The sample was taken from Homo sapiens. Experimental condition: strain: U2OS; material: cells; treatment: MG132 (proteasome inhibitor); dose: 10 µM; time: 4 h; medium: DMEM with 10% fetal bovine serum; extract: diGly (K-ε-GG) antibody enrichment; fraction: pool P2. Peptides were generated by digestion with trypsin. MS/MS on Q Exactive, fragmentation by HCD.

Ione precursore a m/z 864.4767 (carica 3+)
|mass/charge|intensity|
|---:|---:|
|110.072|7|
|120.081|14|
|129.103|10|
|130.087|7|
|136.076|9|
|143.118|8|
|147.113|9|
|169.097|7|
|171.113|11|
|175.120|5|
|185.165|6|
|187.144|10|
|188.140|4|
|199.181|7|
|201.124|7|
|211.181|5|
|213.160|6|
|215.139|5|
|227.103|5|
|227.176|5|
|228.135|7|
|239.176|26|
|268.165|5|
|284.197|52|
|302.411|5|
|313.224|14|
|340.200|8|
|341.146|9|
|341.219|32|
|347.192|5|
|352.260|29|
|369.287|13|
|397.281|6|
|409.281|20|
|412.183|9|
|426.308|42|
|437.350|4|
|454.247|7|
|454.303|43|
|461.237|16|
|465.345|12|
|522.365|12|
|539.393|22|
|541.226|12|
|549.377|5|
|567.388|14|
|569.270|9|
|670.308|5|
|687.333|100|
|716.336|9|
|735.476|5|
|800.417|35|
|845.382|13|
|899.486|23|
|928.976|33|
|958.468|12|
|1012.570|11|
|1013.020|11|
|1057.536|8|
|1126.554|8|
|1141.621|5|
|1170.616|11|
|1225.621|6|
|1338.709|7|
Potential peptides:
- LGLLGLPAPK[GG]NDFEIVLPENAEK | 0.99
Modified residues: a diglycine remnant of ubiquitin on K10
Formula: C118H191N29O36
Share of listed intensity explained: 73%
Cleavages seen: 14 of 22
From protein: Cell division cycle 5-like protein (CDC5L, Q99459)
Position in protein: 478-500
Observed mass: 2590.408 Da
Order not fixed by the main ion series: L1-G2, P7-A8, P9-F13, P18-E19, A21-E22
Assignments: 687.333 = y6 | 284.197 = b3 | 454.303 = b5 | 426.308 = a5 | 800.417 = y7 | 928.976 = y15²⁺ | 341.219 = int. GLLG | 899.486 = y8 | 539.393 = a6 | 461.237 = y4 | 120.081 = Imm-F | 567.388 = b6 | 369.287 = a4 | 845.382 = int. PK[GG]NDFE | 541.226 = int. PENAE | 171.113 = b2 | 1013.020 = y17²⁺ | 1012.570 = y9 | 129.103 = y1-H2O | 341.146 = int. PEN | 147.113 = y1 | 716.336 = int. PK[GG]NDF | 569.270 = int. PK[GG]ND | 412.183 = int. PENA | 340.200 = int. PK[GG] | 143.118 = a2 | 130.087 = y1-NH3 | 169.097 = int. PA | 199.181 = int. LL-CO | 397.281 = b4 | 185.165 = int. IV-CO | 213.160 = int. IV | 347.192 = y3 | 227.103 = int. PE | 1141.621 = y10 | 268.165 = int. GLP | 735.476 = b8 | 227.176 = int. LL | 670.308 = y6-NH3 | 549.377 = b6-H2O